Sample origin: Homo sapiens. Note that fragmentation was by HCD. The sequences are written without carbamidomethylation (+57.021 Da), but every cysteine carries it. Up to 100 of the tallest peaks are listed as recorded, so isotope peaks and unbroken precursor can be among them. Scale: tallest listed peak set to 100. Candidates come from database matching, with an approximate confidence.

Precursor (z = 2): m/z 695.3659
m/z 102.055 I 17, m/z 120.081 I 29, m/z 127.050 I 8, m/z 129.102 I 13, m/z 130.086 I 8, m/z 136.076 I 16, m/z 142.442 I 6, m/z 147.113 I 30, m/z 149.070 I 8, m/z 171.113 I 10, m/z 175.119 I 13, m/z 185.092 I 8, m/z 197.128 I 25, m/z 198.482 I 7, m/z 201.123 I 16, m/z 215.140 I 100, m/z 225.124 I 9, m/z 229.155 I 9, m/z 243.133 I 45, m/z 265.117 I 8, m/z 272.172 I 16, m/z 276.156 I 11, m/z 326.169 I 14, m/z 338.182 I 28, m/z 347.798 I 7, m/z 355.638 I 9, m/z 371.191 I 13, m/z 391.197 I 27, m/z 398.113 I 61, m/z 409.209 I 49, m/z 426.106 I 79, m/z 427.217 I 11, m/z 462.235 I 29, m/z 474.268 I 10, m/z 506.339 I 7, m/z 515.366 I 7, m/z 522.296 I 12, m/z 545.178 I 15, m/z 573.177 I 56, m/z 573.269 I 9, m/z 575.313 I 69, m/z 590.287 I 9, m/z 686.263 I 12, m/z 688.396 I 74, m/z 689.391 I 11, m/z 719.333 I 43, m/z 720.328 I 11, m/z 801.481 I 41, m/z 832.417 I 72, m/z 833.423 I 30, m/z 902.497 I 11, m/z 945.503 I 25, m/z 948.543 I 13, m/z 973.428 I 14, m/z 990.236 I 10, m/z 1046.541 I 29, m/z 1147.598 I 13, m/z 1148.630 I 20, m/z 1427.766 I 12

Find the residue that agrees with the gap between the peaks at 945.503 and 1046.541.
Gap: 101.038 | Match: threonine (T) | Residue mass: 101.048

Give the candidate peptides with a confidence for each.
ELTTLLEQWEK
Probability: 99%
Also possible: -

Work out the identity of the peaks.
[(215.140, "a2+"), (832.417, "y6+"), (243.133, "b2+"), (719.333, "y5+"), (147.113, "y1+"), (833.423, "y6+ isotope"), (1046.541, "y8+"), (462.235, "y3+"), (945.503, "y7+"), (102.055, "a1+"), (326.169, "b3-H2O+"), (129.102, "y1-H2O+"), (1147.598, "y9+"), (371.191, "int. LEQ"), (276.156, "y2+"), (427.217, "b4-H2O+"), (590.287, "y4+"), (225.124, "b2-H2O+"), (573.269, "y4-NH3+"), (130.086, "y1-NH3+")]

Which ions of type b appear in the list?
b2.

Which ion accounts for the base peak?
Ion a2+ is the peak at m/z 215.140: the first 2 residues (EL), charge 1+, minus CO.

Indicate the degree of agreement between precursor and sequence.
The theoretical m/z is 695.3666, which gives an error of -1.1 ppm.